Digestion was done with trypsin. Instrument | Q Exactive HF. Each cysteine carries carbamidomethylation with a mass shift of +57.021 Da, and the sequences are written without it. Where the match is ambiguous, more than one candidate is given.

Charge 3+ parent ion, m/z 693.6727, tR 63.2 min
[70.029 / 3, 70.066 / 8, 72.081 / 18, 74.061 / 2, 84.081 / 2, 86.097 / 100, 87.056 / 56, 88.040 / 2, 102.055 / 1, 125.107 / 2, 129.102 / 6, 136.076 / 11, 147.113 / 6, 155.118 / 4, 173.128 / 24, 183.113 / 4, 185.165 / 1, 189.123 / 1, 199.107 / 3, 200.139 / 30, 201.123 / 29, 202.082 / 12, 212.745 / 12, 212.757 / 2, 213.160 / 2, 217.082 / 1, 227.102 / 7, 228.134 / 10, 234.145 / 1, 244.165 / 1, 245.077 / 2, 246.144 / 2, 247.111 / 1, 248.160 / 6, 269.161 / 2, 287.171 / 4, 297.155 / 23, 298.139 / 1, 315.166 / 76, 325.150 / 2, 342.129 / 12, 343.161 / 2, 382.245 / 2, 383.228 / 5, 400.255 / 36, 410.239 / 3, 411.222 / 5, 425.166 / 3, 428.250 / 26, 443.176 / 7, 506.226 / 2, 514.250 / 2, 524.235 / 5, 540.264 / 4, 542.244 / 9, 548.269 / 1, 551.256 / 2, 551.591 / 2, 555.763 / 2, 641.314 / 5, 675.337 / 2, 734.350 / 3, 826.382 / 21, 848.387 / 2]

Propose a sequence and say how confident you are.
1) LSNLPEDTVVYNGHEYTK, 99%

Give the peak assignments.
70.066 [immonium P], 72.081 [immonium V], 74.061 [y1++], 84.081 [immonium K-NH3], 86.097 [immonium L/I], 87.056 [immonium N], 88.040 [immonium D], 102.055 [immonium E], 129.102 [y1-H2O], 136.076 [immonium Y], 147.113 [y1], 173.128 [a2], 183.113 [b2-H2O], 199.107 [PE-CO internal], 200.139 [NL-CO internal], 201.123 [b2], 202.082 [SN internal], 217.082 [DT internal], 227.102 [PE internal], 228.134 [NL internal], 245.077 [ED internal], 248.160 [y2], 287.171 [a3], 297.155 [b3-H2O], 298.139 [b3-NH3], 315.166 [b3], 342.129 [PED internal], 400.255 [a4], 410.239 [b4-H2O], 411.222 [y3], 428.250 [b4], 443.176 [PEDT internal], 506.226 [y8++], 540.264 [y4], 542.244 [PEDTV internal], 555.763 [y9++], 641.314 [PEDTVV internal], 734.350 [y6], 826.382 [y14++], 848.387 [y7]

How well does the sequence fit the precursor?
The theoretical m/z is 693.6725, which gives an error of +0.3 ppm.

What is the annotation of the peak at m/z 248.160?
The peak at m/z 248.160 is assigned to y2, which represents the last 2 residues (TK), charge 1+.